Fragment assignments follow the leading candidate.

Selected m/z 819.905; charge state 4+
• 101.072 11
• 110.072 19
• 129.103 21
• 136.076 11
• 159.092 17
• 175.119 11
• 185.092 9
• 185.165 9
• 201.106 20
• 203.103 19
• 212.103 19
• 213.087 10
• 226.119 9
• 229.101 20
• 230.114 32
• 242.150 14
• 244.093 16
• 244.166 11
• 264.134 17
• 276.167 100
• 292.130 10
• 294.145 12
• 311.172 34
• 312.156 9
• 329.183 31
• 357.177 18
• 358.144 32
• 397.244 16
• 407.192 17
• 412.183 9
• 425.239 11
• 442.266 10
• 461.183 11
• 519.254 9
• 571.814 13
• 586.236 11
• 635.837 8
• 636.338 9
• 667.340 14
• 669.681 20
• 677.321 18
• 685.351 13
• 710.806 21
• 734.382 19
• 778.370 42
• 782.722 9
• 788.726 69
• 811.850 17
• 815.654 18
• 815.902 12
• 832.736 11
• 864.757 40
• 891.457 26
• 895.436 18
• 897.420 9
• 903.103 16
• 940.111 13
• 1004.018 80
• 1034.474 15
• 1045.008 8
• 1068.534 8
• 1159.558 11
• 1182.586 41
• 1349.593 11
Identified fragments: 101.072: a1, 110.072: imm(H), 175.119: y1, 201.106: internal-PM-CO, 212.103: b2-H2O, 213.087: b2-NH3, 226.119: internal-PQ, 229.101: internal-PM, 230.114: b2, 242.150: internal-IQ, 244.093: internal-QD, 276.167: y2, 311.172: b3-H2O, 312.156: b3-NH3, 329.183: b3, 357.177: internal-IQD, 358.144: internal-PME, 412.183: internal-EPQG, 425.239: b4-NH3, 442.266: b4, 519.254: y5, 586.236: internal-PMPME, 667.340: b6-H2O, 669.681: y20 3+, 677.321: y7, 685.351: b6, 734.382: y15 2+, 778.370: y8, 788.726: y23 3+, 815.654: parent-NH3 4+, 815.902: parent-NH3 4+ isotope, 864.757: y25 3+, 891.457: y9, 895.436: b8-H2O, 903.103: y26 3+, 1004.018: y20 2+, 1068.534: y21 2+, 1182.586: y23 2+
Suggested sequence: QTVIQDPMPMEPQGQ(deam)KPLASAHLTSAAGDTR
Assignment confidence: 50%
Lower-ranked matches: QTVIQDPMPMEPQ(deam)GQKPLASAHLTSAAGDTR 50%
Same sequence; the site is what is uncertain.
Protein's organism: Homo sapiens

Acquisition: Organism(s): Homo sapiens. Conditions of this sample: material: kidney tissue; method: LC-MS/MS, Q Exactive HF. The protease here was trypsin. The experiment used HCD for fragmentation.